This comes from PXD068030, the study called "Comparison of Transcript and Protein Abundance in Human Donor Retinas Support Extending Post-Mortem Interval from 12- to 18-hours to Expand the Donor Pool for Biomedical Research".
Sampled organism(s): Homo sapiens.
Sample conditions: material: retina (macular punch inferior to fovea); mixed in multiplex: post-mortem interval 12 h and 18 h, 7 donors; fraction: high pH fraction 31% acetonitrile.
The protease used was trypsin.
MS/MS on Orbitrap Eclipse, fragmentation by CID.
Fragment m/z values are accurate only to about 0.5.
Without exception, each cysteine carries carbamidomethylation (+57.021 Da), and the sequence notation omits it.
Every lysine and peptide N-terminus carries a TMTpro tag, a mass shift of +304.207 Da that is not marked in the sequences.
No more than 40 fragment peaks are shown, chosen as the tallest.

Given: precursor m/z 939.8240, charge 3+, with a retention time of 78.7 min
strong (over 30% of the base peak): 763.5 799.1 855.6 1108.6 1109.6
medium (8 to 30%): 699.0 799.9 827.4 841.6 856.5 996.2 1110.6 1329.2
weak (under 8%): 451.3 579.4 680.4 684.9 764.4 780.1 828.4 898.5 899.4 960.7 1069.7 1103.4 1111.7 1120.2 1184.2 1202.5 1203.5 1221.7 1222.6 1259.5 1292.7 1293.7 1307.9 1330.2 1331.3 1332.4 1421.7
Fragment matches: y1 at 451.3, y2 at 579.4, y3 at 680.4, b10++ at 699.0, b11++ at 763.5, y11++ at 780.1, b12++ at 799.1, y4 at 827.4, y4 M+1 at 828.4, b13++ at 855.6, y5 at 898.5, y5 M+1 at 899.4, b15++ at 960.7, b16++ at 996.2, b17++ at 1069.7, b7 at 1103.4, y7 at 1108.6, y7 M+1 at 1109.6, b18++ at 1120.2, b19++ at 1184.2, b8 at 1202.5, b8 M+1 at 1203.5, y8 at 1221.7, y8 M+1 at 1222.6, b9 at 1259.5, y9 at 1292.7, y9 M+1 at 1293.7, y10 at 1421.7
Sequence: GDTFSCMVGHEALPLAFTQK (0.99)
Monoisotopic mass: 2816.4487 Da
Share of listed intensity explained: 81%
Source protein: Immunoglobulin heavy constant alpha 1 (IGHA1, P01876)
Species: Homo sapiens
Neutral mass: 2816.450 Da